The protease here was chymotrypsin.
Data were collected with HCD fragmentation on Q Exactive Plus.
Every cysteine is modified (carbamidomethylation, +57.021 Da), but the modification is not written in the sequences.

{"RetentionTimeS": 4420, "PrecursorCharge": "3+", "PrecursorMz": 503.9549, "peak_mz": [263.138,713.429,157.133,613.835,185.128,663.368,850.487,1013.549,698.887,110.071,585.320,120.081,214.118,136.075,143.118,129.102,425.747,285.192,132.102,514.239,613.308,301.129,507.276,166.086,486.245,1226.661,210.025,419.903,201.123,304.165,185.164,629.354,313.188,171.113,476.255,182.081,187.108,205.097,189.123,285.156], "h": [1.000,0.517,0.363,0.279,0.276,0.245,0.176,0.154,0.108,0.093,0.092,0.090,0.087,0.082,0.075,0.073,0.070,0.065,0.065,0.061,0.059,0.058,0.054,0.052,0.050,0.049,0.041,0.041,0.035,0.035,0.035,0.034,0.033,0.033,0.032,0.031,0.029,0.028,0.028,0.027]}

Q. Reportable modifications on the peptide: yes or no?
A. No modifications to list.

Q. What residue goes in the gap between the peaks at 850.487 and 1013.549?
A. A difference of 163.062 is observed; it matches tyrosine (Y), residue mass 163.063.

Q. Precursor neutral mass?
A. Take the m/z, subtract 1.00728, multiply what remains by 3, and you get 1508.843 Da.

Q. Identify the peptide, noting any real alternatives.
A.
1. LAVGGVYHPRIASGL: 99%

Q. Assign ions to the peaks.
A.
immonium H 110.071
y1 132.102
immonium Y 136.075
a2 157.133
y2-H2O 171.113
b2 185.128
y2 189.123
int(VGG) 214.118
int(VY) 263.138
int(AVGG) 285.156
int(YH) 301.129
int(VGGV) 313.188
y8²⁺ 425.747
y9²⁺ 507.276
y11²⁺ 585.320
y12²⁺ 613.835
y13²⁺ 663.368
y14²⁺ 698.887
y7 713.429
y8 850.487
y9 1013.549
y12 1226.661

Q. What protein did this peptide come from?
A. Glutathione S-transferase 3, mitochondrial (MGST3, O14880), residues 75 to 89.

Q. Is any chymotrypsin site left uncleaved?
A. Missed cleavage count: 2; located after L1 and Y7.

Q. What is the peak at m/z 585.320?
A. m/z: 585.320 | Ion: y11²⁺ | Description: the last 11 residues (GVYHPRIASGL), charge 2+

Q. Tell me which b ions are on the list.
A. b2.